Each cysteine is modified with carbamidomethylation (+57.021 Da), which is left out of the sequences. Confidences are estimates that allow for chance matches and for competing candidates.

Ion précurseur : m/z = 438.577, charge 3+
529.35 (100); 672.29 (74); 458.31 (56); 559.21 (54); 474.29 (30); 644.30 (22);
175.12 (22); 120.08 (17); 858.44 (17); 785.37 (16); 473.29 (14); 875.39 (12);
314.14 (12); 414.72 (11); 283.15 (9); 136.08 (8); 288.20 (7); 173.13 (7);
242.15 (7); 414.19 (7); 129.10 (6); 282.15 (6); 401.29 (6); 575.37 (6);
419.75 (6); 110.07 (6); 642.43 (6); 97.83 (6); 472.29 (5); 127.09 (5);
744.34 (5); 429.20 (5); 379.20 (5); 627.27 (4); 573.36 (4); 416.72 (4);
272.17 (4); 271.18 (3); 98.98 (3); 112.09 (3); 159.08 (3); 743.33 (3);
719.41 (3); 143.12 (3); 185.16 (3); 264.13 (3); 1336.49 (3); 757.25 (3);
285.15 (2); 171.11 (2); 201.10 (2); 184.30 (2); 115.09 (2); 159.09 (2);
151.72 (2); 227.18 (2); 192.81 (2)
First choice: GDRDDLIAGLIR (confident)
Mods: none | Molecular formula: C55H96N18O19 | Bond coverage: 7 of 11 | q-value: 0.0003 | Protein: L-seryl-tRNA(Sec) selenium transferase (selA, Q9HV01) | Residues: 124-135 | Organism: Pseudomonas aeruginosa
Fragment matches:
112.09  imm(R-NH3)
143.12  int(GL-CO)
171.11  int(GL)
175.12  y1+
227.18  int(LI)
242.15  int(IAG)
271.18  y2-NH3+
288.20  y2+
401.29  y3+
458.31  y4+
529.35  y5+
559.21  b5+
642.43  y6+
644.30  a6+
672.29  b6+
785.37  b7+

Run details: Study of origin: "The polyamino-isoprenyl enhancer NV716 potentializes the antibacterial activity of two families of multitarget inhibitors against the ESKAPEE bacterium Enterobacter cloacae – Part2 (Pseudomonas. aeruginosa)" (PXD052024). Species of origin: Pseudomonas aeruginosa BWHPSA046. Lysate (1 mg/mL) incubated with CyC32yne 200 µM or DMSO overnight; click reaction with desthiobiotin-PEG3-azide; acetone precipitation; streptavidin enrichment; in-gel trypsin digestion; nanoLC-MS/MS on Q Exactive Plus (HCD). Conditions of this sample: strain: PAO1; material: total cell lysate; extract: streptavidin enrichment of desthiobiotin-clicked proteins. Enzyme used for proteolysis: trypsin. Instrument = Q Exactive Plus. Where isotope peaks gave a fragment's charge, it was converted to its singly charged m/z.